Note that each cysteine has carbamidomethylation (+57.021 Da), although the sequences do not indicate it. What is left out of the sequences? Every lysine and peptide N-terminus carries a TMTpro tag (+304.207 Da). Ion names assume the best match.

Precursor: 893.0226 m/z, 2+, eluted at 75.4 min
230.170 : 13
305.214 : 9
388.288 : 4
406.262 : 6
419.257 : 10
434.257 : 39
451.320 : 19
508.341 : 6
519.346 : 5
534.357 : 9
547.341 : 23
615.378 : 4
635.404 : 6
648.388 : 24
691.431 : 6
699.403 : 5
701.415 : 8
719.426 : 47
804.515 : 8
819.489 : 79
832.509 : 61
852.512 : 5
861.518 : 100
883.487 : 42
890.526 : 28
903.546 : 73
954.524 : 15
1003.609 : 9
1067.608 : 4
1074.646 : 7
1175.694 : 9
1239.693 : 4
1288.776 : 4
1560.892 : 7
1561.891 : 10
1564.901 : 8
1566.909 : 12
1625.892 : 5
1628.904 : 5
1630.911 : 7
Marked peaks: y1 = 451.32, b1 = 419.26, b3 = 615.38, whole tag = 305.21
Leading candidate: NPVLVSQYEK
Chance of being right: 60%
Next best: TLEVNRLM(+15.99)GK, probability 5%; other, probability 35%

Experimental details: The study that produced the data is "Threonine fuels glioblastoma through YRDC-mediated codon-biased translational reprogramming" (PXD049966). Taxonomy: Homo sapiens. Protein cleavage by trypsin. Fragmentation: HCD; instrument: Orbitrap Fusion Lumos.